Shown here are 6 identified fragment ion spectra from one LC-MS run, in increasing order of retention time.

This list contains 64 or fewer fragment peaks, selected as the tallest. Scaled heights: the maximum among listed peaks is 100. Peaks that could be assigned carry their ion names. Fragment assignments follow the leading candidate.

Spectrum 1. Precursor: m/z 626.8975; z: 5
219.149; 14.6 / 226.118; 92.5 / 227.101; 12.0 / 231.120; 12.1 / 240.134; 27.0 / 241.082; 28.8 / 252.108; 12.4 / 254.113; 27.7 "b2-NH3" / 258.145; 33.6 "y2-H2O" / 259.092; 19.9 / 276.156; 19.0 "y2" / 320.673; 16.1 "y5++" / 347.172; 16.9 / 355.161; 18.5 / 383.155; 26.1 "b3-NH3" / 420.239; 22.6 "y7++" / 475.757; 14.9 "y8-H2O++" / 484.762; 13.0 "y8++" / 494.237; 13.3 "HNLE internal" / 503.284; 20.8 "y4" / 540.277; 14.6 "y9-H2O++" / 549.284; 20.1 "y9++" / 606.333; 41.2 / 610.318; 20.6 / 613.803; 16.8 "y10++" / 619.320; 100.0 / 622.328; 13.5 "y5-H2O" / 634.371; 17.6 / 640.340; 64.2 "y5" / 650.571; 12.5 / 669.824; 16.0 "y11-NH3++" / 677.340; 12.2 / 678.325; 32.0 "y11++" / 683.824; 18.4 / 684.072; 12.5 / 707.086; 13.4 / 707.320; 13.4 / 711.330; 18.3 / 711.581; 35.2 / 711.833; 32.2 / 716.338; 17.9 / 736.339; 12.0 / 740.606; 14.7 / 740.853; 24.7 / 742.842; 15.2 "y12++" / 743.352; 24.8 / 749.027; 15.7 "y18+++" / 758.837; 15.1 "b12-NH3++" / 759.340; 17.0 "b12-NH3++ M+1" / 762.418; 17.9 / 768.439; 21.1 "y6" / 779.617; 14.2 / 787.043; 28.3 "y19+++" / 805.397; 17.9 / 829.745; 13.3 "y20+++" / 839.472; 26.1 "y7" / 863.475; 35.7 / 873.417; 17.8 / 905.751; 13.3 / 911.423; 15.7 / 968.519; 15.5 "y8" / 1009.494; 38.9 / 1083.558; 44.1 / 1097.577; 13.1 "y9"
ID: (carb)-QVEDEKNSFREQLEEEEEAKHNLEK (99%)
Cleavages seen: 13 of 24
Observed mass: 3129.451 Da

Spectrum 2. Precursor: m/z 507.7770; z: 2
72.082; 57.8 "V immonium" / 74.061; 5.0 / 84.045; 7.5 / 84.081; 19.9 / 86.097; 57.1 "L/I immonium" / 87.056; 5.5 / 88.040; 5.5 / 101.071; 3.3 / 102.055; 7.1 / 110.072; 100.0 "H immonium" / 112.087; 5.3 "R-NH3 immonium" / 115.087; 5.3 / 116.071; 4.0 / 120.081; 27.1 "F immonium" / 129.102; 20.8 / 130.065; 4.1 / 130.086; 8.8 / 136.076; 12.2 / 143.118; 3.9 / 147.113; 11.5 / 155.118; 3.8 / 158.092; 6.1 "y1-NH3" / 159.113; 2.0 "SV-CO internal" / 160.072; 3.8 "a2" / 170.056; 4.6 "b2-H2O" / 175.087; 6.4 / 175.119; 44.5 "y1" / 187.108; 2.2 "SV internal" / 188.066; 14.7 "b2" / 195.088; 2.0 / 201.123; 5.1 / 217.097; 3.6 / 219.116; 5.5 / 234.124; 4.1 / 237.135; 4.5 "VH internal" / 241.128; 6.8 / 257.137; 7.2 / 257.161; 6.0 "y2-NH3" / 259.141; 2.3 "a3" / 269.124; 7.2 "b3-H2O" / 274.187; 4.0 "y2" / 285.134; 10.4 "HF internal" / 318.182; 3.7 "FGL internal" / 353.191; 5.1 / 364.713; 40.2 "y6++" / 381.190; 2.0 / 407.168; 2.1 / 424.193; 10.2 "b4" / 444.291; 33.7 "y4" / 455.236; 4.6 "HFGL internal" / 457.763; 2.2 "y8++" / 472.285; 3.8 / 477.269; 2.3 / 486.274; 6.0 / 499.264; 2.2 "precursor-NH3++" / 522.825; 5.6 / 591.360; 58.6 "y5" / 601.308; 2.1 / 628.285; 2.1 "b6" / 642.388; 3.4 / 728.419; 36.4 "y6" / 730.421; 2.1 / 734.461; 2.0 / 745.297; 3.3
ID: (carb)-GSVHFGLVR (99%)
Cleavages seen: 8 of 8
Observed mass: 1013.539 Da

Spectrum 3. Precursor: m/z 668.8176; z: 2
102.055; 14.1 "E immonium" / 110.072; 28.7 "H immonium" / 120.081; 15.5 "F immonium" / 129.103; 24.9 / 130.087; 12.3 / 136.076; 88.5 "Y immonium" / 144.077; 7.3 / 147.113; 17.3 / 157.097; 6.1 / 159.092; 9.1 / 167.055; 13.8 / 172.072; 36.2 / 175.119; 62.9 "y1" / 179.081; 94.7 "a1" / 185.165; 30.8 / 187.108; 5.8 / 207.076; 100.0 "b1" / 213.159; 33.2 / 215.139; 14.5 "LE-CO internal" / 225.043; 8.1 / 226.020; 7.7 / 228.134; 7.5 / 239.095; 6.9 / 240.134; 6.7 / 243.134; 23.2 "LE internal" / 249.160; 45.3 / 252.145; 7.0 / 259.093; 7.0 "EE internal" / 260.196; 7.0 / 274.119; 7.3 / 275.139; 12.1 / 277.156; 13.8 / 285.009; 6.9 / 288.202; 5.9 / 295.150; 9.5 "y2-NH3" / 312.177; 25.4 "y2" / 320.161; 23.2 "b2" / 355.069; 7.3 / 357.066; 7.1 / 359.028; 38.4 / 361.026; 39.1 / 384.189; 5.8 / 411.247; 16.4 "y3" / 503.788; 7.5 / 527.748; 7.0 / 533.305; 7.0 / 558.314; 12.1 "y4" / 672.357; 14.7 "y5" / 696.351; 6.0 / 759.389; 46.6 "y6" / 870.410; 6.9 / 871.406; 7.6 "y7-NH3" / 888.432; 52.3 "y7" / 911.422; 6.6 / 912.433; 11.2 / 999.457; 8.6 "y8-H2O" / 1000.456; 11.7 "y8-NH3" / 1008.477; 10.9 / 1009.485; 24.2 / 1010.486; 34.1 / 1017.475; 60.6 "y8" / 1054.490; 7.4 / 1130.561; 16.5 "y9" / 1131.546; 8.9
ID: (carb)-YLEESNFVHR (99%)
Cleavages seen: 9 of 9
Observed mass: 1335.621 Da

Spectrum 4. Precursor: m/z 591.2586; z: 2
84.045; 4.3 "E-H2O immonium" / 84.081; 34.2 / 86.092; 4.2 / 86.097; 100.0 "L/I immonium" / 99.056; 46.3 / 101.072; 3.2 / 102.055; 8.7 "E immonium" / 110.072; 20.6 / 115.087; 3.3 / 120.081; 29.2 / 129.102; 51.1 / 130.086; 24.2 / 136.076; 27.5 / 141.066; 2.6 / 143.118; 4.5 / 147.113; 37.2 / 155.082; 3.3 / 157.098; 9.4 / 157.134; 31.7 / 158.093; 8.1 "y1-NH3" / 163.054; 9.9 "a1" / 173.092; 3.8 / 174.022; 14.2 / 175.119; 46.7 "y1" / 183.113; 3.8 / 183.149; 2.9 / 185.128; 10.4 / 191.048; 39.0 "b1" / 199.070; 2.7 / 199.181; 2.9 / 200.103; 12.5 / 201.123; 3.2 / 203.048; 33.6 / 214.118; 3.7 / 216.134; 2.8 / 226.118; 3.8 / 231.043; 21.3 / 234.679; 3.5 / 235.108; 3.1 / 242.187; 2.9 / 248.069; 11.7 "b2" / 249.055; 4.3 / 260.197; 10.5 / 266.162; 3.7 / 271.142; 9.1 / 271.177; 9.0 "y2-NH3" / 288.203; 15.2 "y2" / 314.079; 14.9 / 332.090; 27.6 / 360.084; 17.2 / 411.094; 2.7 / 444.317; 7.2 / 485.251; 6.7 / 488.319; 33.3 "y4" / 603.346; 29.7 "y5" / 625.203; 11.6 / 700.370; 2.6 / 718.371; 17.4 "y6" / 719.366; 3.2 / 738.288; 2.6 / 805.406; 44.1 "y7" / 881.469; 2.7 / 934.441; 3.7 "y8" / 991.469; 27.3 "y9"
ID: (carb)-M(ox)GESDDSILR (99%)
Cleavages seen: 8 of 9
Observed mass: 1180.503 Da

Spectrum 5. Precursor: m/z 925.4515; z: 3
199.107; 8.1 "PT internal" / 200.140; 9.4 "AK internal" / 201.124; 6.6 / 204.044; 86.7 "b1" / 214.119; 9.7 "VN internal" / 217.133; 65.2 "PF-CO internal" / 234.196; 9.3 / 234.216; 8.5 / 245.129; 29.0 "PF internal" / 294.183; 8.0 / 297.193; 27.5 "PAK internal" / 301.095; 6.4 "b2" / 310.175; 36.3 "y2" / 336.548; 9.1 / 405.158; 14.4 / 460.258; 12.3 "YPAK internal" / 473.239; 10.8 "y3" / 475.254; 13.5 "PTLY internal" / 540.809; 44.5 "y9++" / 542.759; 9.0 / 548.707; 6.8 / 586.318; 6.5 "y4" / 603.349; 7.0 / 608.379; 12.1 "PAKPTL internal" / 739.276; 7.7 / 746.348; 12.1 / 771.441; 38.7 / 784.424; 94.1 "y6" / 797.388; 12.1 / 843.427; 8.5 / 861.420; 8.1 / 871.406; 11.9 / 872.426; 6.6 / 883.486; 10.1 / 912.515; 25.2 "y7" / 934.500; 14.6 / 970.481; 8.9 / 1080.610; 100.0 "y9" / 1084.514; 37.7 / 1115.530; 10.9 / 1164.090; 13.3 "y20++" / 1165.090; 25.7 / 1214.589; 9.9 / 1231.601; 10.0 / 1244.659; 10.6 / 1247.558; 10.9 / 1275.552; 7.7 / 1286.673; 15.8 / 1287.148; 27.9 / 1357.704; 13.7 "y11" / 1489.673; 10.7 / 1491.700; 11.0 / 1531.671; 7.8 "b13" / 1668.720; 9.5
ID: (carb)-C(cam)PFPSRPDNGFVNYPAKPTLYYK (99%)
Cleavages seen: 11 of 22
Observed mass: 2773.333 Da

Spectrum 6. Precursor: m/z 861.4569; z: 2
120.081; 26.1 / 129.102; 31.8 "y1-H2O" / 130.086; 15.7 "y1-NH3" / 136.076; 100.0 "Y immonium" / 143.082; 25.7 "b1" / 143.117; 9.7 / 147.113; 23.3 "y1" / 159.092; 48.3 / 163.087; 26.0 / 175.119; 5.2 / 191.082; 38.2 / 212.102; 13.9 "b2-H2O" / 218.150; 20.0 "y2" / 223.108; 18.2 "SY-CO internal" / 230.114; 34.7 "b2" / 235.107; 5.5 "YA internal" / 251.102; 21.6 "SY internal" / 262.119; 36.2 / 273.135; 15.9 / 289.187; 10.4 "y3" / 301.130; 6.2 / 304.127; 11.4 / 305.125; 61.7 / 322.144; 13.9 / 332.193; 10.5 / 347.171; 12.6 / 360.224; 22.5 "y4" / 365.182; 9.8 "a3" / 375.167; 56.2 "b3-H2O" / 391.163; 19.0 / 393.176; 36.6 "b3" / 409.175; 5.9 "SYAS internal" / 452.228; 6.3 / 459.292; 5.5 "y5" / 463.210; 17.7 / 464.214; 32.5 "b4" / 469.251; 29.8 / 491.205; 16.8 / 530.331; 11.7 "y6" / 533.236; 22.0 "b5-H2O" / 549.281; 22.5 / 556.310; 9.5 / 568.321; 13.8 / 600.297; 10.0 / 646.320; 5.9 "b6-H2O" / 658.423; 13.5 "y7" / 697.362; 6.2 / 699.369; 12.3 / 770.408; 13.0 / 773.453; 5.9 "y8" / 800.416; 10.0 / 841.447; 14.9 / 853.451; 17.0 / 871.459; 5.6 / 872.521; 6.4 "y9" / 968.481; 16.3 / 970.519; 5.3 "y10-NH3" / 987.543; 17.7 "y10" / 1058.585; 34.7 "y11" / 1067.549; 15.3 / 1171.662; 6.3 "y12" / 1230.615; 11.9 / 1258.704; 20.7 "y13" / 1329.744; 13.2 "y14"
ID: (carb)-VSYASLADVDKAVAAAK (99%)
Cleavages seen: 16 of 16
Observed mass: 1720.899 Da

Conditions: organism=Homo sapiens. Recorded for this sample: material: lung tissue; clinical group: lung squamous cell carcinoma tumor; method: label-free LC-MS/MS, Q Exactive, basic reversed-phase fractionation; fraction: bRPLC fraction 09. Digested with trypsin. Fragmentation | HCD.